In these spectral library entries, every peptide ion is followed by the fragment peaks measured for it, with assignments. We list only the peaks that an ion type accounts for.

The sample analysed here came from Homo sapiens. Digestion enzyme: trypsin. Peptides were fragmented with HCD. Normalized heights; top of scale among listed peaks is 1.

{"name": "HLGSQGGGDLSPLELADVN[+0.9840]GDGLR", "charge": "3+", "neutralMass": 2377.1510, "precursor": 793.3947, "mass_to_charge": [183.150, 211.145, 216.098, 340.188, 345.225, 505.243, 517.277, 553.770, 632.302, 674.828, 731.372, 809.357, 846.400, 917.438, 922.442, 991.455, 1009.470, 1030.533, 1159.565, 1348.657], "ab": [0.306, 0.270, 0.248, 0.680, 0.284, 0.102, 0.308, 0.103, 0.721, 0.218, 0.541, 0.247, 0.793, 0.742, 0.311, 0.477, 1.000, 0.448, 0.154, 0.185], "ann": ["internal-PL-28", "internal-PL", "internal-SQ", "internal-PLE", "y3", "b11(2+)", "y5", "b12(2+)", "y6", "b14(2+)", "y7", "b9", "y8", "y9", "b10", "b11-18", "b11", "y10", "y11", "b14"]}
Confidence: 99%